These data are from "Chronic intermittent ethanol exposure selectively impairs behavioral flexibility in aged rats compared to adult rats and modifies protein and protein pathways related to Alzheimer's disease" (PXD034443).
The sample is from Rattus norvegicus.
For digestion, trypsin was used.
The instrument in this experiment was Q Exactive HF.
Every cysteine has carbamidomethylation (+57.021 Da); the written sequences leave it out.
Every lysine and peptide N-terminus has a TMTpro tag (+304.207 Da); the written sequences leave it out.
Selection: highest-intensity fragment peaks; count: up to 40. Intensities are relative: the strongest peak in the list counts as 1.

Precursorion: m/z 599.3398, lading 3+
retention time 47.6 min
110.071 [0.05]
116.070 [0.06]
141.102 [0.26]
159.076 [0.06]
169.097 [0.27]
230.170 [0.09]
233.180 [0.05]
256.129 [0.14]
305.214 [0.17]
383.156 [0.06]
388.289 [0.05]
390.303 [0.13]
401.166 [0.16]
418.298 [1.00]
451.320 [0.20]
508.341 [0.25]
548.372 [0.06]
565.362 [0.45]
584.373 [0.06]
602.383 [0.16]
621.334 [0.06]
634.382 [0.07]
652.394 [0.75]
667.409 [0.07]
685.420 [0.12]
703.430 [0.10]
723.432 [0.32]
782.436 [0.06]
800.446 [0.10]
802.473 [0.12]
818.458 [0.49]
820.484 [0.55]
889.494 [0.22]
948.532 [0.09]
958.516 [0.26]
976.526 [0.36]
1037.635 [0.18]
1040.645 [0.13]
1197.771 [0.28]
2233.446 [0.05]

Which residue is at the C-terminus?
K (lysine).

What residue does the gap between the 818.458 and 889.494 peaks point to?
The residue matching the gap of 71.036 is alanine (A), residue mass 71.037.

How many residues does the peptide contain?
13 residues in total.

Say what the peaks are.
451.320 is y1 +K, 508.341 is y2 +G, 565.362 is y3 +G, 652.394 is y4 +S, 723.432 is y5 +A, 820.484 is y6 +P, 418.298 is b1 +L, 602.383 is b3 +PS, 703.430 is b4 +T, 818.458 is b5 +D, 889.494 is b6 +A, 976.526 is b7 +S, 634.382 is y4-H2O, 802.473 is y6-H2O, 584.373 is b3-H2O, 685.420 is b4-H2O, 800.446 is b5-H2O, 958.516 is b7-H2O, 390.303 is a1, 948.532 is a7, 141.102 is internal PA-CO, 159.076 is internal AS, 169.097 is internal PA, 256.129 is internal ASP, 401.166 is internal PSTD, 305.214 is whole tag

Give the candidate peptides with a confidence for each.
LPSTDASPASGGK
Probability: 99%

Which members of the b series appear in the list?
b1, b3, b4, b5, b6 and b7.

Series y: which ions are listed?
y1, y2, y3, y4, y5 and y6.

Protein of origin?
RAB22A, member RAS oncogene family (Predicted), isoform CRA_b (Rab22a, A0A9K3Y893), residues 166 to 178; number of other genes with the same peptide: 1.

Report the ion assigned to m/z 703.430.
That's b4 at m/z 703.430, in other words the first 4 residues (LPST), charge 1+.